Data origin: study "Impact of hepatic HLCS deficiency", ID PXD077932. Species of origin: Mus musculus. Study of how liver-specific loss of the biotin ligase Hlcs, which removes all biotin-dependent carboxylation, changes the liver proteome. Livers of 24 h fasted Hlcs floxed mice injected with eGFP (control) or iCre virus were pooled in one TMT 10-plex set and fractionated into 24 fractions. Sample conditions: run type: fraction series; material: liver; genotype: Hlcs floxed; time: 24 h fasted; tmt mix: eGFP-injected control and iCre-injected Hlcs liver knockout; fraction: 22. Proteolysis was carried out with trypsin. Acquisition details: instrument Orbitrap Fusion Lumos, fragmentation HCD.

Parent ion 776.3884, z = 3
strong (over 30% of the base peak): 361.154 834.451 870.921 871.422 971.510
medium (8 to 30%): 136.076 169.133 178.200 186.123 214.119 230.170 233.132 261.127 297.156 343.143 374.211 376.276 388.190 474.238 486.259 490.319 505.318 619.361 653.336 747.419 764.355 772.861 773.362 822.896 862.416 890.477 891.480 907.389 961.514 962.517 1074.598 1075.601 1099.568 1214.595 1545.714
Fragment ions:
ion	m/z
y1	376.28
y2	505.32
y3	619.36
y4	747.42
y4++	374.21
y5	834.45
y6	971.51
y6++	486.26
y8	1099.57
y9	1214.60
y13++	772.86
y15++	870.92
b2	214.12
b3	361.15
b4	474.24
b3-CH4SO	297.16
b3-H2O	343.14
a2	186.12
int(M(ox)L-CO)	233.13
int(M(ox)L)	261.13
cleaved tag	230.17
y13++ iso1	773.36
y15++ iso1	871.42
Candidate peptides:
#1 NVM(ox)LLPVGSADDGAHSQNEK(tmt) (confidence 99%)
Monoisotopic mass: 2326.1426 Da
Share of listed intensity explained: 68%
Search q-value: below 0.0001
Source protein: Cytosolic non-specific dipeptidase (Cndp2, Q9D1A2)
Taxon: Mus musculus
Observed mass: 2326.143 Da
Order taken from the database: N1-V2, P6-V7, G8-D11, G13-A14